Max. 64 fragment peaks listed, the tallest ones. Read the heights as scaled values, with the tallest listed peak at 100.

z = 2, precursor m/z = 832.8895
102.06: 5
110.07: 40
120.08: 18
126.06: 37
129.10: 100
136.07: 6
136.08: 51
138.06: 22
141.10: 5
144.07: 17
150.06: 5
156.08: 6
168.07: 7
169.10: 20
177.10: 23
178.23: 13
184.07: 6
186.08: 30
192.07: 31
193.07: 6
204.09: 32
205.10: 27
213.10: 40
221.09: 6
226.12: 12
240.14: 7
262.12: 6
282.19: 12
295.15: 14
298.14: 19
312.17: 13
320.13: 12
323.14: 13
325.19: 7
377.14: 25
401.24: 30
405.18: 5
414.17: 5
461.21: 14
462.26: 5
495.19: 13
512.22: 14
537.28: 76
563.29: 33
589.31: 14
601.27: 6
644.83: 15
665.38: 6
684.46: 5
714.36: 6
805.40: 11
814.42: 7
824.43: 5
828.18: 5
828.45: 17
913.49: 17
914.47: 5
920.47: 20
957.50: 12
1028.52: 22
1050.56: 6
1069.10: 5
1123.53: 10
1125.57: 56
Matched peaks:
- 102.06: imm E
- 110.07: imm H
- 120.08: imm F
- 136.08: imm Y
- 141.10: internal PA-CO
- 169.10: internal PA
- 177.10: a2
- 205.10: b2
- 213.10: y2
- 226.12: internal PQ
- 262.12: b3
- 298.14: internal PAE
- 312.17: y3
- 320.13: internal FGD
- 325.19: internal PQV
- 377.14: b4
- 537.28: y5
- 563.29: y10^2
- 644.83: y11^2
- 665.38: y6
- 828.45: y7
- 957.50: y8
- 1028.52: y9
- 1125.57: y10
Leading candidate: GFGDYPAEYKPQVHG - firm
Mods: none
Formula: C77H105N19O23
Precursor error: +0.8 ppm
Intensity explained: 49%
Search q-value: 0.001
From protein: ATP synthase subunit f, mitochondrial (LOC103511755, A0A3Q0J3B7)
Taxon: Diaphorina citri
Measured neutral mass: 1663.764 Da

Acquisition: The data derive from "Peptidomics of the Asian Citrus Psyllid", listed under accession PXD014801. Source species: Diaphorina citri. These peptides were analyzed without prior protease digestion. The peptides were measured on Orbitrap Fusion Lumos.